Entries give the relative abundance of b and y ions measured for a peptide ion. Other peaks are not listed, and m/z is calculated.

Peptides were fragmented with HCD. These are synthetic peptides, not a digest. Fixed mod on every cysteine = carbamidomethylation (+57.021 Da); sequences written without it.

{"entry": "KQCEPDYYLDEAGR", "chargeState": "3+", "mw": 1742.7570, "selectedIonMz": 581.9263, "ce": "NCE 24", "data": [[175.119, 2, "y1"], [232.140, 5, "y2"], [274.127, 1, "y5++"], [303.178, 12, "y3"], [330.669, 12, "y6++"], [379.661, 2, "b6++"], [412.201, 7, "y7++"], [417.191, 2, "b3"], [432.220, 22, "y4"], [461.192, 10, "b7++"], [493.733, 2, "y8++"], [542.724, 15, "b8++"], [546.234, 13, "b4"], [547.247, 100, "y5"], [599.266, 6, "b9++"], [599.772, 8, "y10++"], [656.779, 2, "b10++"], [660.331, 66, "y6"], [758.314, 27, "b6"], [823.394, 20, "y7"], [921.377, 45, "b7"], [986.458, 3, "y8"], [1084.440, 30, "b8"], [1197.525, 1, "b9"]]}

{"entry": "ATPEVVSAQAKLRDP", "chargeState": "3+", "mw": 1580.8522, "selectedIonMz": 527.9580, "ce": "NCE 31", "data": [[116.071, 8, "y1"], [173.092, 25, "b2"], [387.199, 8, "y3"], [449.759, 10, "y8++"], [493.275, 35, "y9++"], [500.283, 18, "y4"], [542.809, 55, "y10++"], [592.343, 100, "y11++"], [628.378, 12, "y5"], [656.865, 68, "y12++"], [705.391, 73, "y13++"], [827.473, 8, "y7"], [883.452, 8, "b9"], [898.510, 8, "y8"], [985.543, 23, "y9"], [1084.611, 8, "y10"]]}

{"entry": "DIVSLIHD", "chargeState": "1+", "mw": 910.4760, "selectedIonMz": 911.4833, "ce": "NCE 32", "data": [[229.118, 21, "b2"], [271.104, 100, "y2"], [328.187, 18, "b3"], [384.188, 23, "y3"], [415.219, 24, "b4"], [497.272, 4, "y4"], [528.303, 10, "b5"], [584.304, 8, "y5"], [641.387, 4, "b6"], [683.372, 2, "y6"], [778.446, 3, "b7"], [796.456, 1, "y7"]]}